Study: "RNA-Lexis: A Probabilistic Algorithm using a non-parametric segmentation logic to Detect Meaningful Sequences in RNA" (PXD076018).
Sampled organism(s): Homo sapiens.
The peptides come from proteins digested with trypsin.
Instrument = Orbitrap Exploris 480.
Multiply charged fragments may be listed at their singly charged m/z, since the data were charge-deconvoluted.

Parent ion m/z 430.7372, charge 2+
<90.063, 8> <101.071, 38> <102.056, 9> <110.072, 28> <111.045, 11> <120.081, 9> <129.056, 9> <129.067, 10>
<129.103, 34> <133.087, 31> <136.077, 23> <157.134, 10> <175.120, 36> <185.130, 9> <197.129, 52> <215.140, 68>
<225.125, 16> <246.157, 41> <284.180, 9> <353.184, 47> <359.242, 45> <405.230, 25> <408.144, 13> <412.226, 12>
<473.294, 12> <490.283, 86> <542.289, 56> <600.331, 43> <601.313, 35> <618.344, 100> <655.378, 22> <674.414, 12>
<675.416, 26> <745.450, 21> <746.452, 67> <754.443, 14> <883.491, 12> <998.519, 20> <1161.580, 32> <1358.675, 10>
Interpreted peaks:
y1 +R 175.12
y2 +A 246.16
y3 +L 359.24
y4 +M 490.28
y5 +Q 618.34
y5-NH3 601.31
b2-H2O 225.13
b3-H2O 353.18
a1 102.06
a2 215.14
int LA-CO 157.13
int LA 185.13
imm. Q 101.07
Call: EIQMLAR
ID confidence: secure, 99%
Cleavages seen: 5 of 6; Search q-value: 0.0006; Measured neutral mass: 859.460 Da; Order taken from the database: E1-I2